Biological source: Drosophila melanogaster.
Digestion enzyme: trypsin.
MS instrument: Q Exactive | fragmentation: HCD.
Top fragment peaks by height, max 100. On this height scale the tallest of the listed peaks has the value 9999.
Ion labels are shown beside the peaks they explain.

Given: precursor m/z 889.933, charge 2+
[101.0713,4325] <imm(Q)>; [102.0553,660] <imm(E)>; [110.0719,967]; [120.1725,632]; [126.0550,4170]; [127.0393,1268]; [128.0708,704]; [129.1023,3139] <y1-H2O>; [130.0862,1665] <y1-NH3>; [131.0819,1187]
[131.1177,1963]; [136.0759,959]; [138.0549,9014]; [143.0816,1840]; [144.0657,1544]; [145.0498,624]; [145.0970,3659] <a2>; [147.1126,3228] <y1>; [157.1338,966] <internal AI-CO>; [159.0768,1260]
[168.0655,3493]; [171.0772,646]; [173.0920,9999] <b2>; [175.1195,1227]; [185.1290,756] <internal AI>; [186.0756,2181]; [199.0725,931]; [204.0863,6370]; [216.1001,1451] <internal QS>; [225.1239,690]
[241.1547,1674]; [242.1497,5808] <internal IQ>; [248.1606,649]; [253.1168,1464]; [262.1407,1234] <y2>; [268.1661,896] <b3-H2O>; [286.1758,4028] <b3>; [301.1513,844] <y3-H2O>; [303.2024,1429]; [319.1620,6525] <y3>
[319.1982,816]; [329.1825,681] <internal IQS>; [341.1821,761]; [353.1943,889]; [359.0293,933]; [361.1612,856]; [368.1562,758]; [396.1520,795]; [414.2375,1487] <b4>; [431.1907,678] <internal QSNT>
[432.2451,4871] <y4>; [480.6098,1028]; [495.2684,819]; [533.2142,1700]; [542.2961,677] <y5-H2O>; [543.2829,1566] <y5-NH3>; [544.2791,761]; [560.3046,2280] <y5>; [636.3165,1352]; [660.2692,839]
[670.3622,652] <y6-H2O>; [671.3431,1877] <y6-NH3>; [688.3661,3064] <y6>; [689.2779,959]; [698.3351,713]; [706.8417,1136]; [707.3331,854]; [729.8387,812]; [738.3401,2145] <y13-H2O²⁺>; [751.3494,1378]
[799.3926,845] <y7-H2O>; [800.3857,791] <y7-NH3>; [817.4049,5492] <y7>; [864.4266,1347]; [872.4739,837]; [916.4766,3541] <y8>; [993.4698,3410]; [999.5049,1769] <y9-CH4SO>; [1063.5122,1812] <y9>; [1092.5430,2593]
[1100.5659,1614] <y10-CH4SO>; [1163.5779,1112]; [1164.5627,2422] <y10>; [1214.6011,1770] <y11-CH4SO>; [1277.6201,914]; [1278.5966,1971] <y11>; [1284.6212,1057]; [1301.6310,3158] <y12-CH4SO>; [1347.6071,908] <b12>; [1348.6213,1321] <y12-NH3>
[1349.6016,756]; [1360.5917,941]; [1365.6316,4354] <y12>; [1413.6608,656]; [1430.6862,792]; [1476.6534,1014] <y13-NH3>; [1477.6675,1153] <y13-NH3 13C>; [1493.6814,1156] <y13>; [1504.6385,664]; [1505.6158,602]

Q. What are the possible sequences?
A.
1. TAIQSNTM[Oxidation]VEQQLGDK | 0.99